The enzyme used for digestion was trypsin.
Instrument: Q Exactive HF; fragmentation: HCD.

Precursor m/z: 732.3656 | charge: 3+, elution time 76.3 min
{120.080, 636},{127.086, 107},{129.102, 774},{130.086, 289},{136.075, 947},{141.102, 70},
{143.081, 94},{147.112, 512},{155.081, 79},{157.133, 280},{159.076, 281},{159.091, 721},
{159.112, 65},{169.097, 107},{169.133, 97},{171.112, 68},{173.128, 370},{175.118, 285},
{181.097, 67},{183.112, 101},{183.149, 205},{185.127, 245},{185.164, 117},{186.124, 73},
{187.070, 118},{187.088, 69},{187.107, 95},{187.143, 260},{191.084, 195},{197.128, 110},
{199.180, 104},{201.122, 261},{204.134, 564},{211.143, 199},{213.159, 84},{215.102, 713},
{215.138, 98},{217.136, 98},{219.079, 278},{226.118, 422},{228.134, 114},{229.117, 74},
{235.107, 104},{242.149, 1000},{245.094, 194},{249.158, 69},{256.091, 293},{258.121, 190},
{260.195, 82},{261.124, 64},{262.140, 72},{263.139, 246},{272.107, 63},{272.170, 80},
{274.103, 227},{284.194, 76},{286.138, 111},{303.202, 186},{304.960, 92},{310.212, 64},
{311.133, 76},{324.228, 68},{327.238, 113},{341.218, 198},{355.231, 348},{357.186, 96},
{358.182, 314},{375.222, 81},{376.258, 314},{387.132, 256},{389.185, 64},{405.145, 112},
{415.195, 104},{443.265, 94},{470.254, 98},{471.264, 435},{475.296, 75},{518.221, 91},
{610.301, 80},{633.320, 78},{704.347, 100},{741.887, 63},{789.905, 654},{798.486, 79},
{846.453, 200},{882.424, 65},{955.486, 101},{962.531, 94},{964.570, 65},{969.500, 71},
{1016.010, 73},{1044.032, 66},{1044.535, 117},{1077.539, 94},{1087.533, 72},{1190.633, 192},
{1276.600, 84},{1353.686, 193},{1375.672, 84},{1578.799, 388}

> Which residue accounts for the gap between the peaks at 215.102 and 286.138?
Gap: 71.036 | Match: alanine (A) | Residue mass: 71.037

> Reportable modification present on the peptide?
Yes, the peptide is modified: deamidation on N2 and carbamidomethylation on C15.

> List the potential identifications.
VN(deam)ASMLPQYIDRPVC(cam)FVGK
Estimated probability: 0.98

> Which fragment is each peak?
Imm-F	120.08
y1-H2O	129.10
y1-NH3	130.09
Imm-Y	136.08
y1	147.11
y2-H2O	186.12
a2	187.11
y2	204.13
b2	215.10
N(deam)AS-H2O internal	256.09
N(deam)AS internal	274.10
b3	286.14
y3	303.20
N(deam)ASM internal	405.15
y5	610.30
y13^2	789.91
y14^2	846.45
y16^2	955.49
y8	962.53
y9	1077.54
y10	1190.63
y11	1353.69
y13	1578.80